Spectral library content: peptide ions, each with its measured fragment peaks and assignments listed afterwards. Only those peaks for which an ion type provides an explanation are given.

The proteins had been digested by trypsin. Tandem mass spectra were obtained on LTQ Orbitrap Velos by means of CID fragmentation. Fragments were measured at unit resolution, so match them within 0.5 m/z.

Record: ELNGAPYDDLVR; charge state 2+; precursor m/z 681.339
339.12 37 b3-H2O
396.16 150 b4-H2O
457.23 27 a5
467.19 105 b5-H2O
485.20 86 b5
617.40 35 y5
877.46 999 y7
878.48 214 y7 13C
948.61 40 y8
949.61 25 y8 13C
1005.62 57 y9
1119.60 35 y10
Estimated probability: 0.99

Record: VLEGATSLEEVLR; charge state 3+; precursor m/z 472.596
175.08 277 y1
213.10 114 b2
288.19 356 y2
323.24 137 y5^2
377.25 490 b8-H2O^2
379.78 223 y6^2
386.26 232 b8^2
387.31 321 y3
450.87 350 b9^2
515.33 127 b10^2
516.36 830 y4
564.74 252 b11^2
593.50 124 y11-H2O^2
602.40 456 y11^2
621.49 249 b12^2
645.39 999 y5
646.36 119 y5 13C
658.36 334 b7
753.41 118 b8-H2O
771.50 180 b8
1029.52 126 b10
Estimated probability: 0.99

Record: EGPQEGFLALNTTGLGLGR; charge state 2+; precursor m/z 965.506
402.26 219 y4
523.21 150 b5-H2O
572.43 340 y6
580.29 161 b6-H2O
673.45 258 y7
727.35 393 b7-H2O
774.50 310 y8
775.48 124 y8 13C
840.47 305 b8-H2O
858.48 238 b8
871.55 115 y9-NH3
872.72 578 y17^2
888.56 699 y9
889.57 315 y9 13C
911.41 315 b9-H2O
929.58 252 b9
1001.63 822 y10
1002.63 439 y10 13C
1024.58 149 b10-H2O
1042.60 256 b10
1043.62 129 b10 13C
1072.67 999 y11
1073.69 461 y11 13C
1185.79 517 y12
1186.79 292 y12 13C
1239.73 115 b12-H2O
1332.82 140 y13
1389.86 383 y14
1390.86 357 y14 13C
1518.83 120 y15
1528.86 108 b15
Estimated probability: 0.99